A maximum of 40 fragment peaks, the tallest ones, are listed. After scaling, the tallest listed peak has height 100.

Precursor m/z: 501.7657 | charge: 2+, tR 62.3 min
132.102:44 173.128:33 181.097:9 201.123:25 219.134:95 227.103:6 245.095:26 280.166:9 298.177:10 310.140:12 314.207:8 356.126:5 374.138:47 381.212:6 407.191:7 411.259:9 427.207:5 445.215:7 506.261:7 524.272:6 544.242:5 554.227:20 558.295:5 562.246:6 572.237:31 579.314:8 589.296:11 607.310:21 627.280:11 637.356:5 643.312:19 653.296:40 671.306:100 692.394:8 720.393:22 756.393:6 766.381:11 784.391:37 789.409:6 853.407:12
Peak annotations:
132.10  y1
181.10  b2-CH4SO
201.12  y2-H2O
219.13  y2
227.10  int PE
245.10  b2
280.17  int PTV-H2O
298.18  int PTV
310.14  b3-CH4SO
314.21  y3-H2O
356.13  b3-H2O
374.14  b3
407.19  b4-CH4SO
411.26  int PTVL
524.27  int PEPTV
544.24  a5
554.23  b5-H2O
572.24  b5
607.31  b6-CH4SO
637.36  int PEPTVL
643.31  a6
653.30  b6-H2O
671.31  b6
720.39  b7-CH4SO
756.39  a7
766.38  b7-H2O
784.39  b7
853.41  b8-H2O
Leading candidate: M[Oxidation]PEPTVLSL (confidence 0.99)
Mods: oxidation on M1; Elemental formula: C44H75N9O15S; Precursor error: +6.5 ppm; Share of listed intensity explained: 85%; Backbone bonds with an ion: 6 of 8; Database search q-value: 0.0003; Observed mass: 1001.517 Da

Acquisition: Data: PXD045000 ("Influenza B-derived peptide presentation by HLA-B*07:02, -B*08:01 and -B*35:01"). Sample origin: Homo sapiens. Cryomilled cell lysis, HLA-I immunoaffinity purification with W6/32, acid elution, RP-HPLC fractionation pooled into 9 pools, iRT peptides spiked; DDA LC-MS/MS on Q Exactive Plus. The sample: strain: C1R.B*35:01; material: B-lymphoblastoid cells; genotype: transfected with HLA-B*35:01; treatment: uninfected; extract: HLA class I peptides immunopurified with W6/32 antibody; fraction: pool 8. No protease was added before measurement.